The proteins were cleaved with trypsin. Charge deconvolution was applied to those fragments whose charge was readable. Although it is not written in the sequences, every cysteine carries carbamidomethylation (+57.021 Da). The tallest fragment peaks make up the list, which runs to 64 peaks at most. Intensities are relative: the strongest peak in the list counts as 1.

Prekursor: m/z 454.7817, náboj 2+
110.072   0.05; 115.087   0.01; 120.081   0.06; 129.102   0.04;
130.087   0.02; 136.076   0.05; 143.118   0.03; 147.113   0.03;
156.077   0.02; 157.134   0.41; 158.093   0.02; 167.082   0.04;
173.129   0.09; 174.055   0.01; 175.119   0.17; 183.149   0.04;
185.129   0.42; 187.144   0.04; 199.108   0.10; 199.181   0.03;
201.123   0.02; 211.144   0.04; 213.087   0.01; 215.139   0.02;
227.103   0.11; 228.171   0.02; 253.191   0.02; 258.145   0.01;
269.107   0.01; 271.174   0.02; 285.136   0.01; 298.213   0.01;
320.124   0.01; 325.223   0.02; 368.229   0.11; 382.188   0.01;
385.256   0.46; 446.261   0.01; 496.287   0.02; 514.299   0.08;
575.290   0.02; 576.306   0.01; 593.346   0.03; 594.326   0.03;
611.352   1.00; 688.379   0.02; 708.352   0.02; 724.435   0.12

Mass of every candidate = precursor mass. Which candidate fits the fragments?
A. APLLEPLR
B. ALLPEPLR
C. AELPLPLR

The peptide is ALLPEPLR (B). The b and y ions that match come to 3 for A, 7 for B and 2 for C.

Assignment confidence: secure
Peak annotations: 157.134 (a2); 158.093 (y1-17); 175.119 (y1); 183.149 (internal-LP-28); 185.129 (b2); 199.108 (internal-PE-28); 211.144 (internal-LP); 227.103 (internal-PE); 271.174 (y2-17); 298.213 (b3); 368.229 (y3-17); 385.256 (y3); 496.287 (y4-18); 514.299 (y4); 593.346 (y5-18); 594.326 (y5-17); 611.352 (y5); 724.435 (y6)